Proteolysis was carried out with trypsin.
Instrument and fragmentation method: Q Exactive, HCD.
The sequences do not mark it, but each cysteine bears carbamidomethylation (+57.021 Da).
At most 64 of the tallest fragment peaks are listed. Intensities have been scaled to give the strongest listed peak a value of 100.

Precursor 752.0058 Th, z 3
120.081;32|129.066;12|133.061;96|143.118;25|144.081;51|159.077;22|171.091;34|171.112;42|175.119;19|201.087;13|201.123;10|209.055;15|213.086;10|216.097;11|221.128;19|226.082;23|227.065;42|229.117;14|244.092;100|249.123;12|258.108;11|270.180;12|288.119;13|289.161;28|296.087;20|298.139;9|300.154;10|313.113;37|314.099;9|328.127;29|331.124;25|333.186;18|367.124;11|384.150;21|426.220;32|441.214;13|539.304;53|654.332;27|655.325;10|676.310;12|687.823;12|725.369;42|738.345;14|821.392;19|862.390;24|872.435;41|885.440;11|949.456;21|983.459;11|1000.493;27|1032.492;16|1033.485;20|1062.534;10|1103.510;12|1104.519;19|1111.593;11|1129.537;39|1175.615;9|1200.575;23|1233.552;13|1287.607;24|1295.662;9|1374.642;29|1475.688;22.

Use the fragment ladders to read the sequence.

A precursor at m/z 752.0058 with charge 3+ means a neutral mass of 2252.996 Da.

y ions read from the C-terminal end; the starting point is water plus a proton (19.018):
y1 175.119: +156.101 = R
y2 289.161: +114.042 = N
y3 426.220: +137.059 = H
y4 539.304: +113.084 = L/I
y5 654.332: +115.028 = D
y6 725.369: +71.037 = A
y7 872.435: +147.066 = F
y8 1000.493: +128.058 = Q
y9 1129.537: +129.044 = E
y10 1200.575: +71.038 = A
y11 1287.607: +87.032 = S
y12 1374.642: +87.035 = S
y13 1475.688: +101.046 = T
Delta mass, final y ion to intact peptide (MH+): 778.31 = an open gap

b series, N-terminal end first, starting from the mass of a proton (1.007):
b2 244.092: +243.085 = possibly D + Q, or E + N, or G + W
b3 331.124: +87.032 = S

From b 331.124, y 1475.688 and the neutral mass: 448.20 = an open gap

These singly charged ions give only part of the sequence: <gap 243.085>S<gap 448.20>TSSAEQFADLHNR. Mass does not tell L from I, so L stands for either.

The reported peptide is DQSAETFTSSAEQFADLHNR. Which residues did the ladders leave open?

- DQ: calculated 243.086, observed 243.085
- AETF: calculated 448.196, observed 448.20
Total: 2252.993 Da calculated, 2252.996 Da from the precursor.

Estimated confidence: 99%
Interpreted peaks:
m/z 120.081: imm. F
m/z 159.077: int SA
m/z 175.119: y1
m/z 201.087: int AE
m/z 201.123: int DL-CO
m/z 216.097: a2
m/z 221.128: int TF-CO
m/z 226.082: b2-H2O
m/z 227.065: b2-NH3
m/z 229.117: int DL
m/z 244.092: b2
m/z 249.123: int TF
m/z 258.108: int EQ
m/z 288.119: int SAE
m/z 289.161: y2
m/z 300.154: int ADL
m/z 313.113: b3-H2O
m/z 314.099: b3-NH3
m/z 331.124: b3
m/z 384.150: b4-H2O
m/z 426.220: y3
m/z 539.304: y4
m/z 654.332: y5
m/z 687.823: y12++
m/z 725.369: y6
m/z 738.345: y13++
m/z 872.435: y7
m/z 983.459: y8-NH3
m/z 1000.493: y8
m/z 1129.537: y9
m/z 1200.575: y10
m/z 1287.607: y11
m/z 1374.642: y12
m/z 1475.688: y13